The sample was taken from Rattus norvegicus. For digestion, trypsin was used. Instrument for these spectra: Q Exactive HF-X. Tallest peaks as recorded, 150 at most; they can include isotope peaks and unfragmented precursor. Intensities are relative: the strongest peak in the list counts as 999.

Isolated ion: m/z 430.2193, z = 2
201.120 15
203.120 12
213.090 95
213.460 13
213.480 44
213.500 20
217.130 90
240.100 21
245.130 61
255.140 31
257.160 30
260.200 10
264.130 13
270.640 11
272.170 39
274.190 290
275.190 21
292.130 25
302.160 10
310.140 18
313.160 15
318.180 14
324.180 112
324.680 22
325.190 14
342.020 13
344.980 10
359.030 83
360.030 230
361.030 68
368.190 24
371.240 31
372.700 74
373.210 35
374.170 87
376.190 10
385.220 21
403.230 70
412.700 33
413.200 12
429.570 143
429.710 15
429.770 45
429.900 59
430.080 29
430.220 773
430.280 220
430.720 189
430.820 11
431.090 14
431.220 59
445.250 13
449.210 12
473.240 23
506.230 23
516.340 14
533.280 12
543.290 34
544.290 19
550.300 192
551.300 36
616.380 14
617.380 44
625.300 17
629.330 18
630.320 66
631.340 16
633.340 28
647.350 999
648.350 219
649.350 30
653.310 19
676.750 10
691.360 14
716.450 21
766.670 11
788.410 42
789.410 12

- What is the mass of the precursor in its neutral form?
  The value is 858.424 Da, the product of (m/z − 1.00728) and 2.

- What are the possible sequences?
  DPPFEVR (98%)

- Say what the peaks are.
  274.190 → y2
403.230 → y3
550.300 → y4
647.350 → y5
324.180 → y5^2
372.700 → y6^2
213.090 → b2
310.140 → b3
257.160 → y2-NH3
385.220 → y3-H2O
533.280 → y4-NH3
630.320 → y5-NH3
292.130 → b3-H2O
430.220 → parent^2
245.130 → int. PF
374.170 → int. PFE
376.190 → int. FEV
473.240 → int. PFEV
324.680 → y5^2 isotope
430.720 → parent^2 isotope
431.220 → parent^2 2nd isotope
551.300 → y4 isotope
648.350 → y5 isotope
649.350 → y5 2nd isotope

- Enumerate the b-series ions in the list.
  b2 and b3.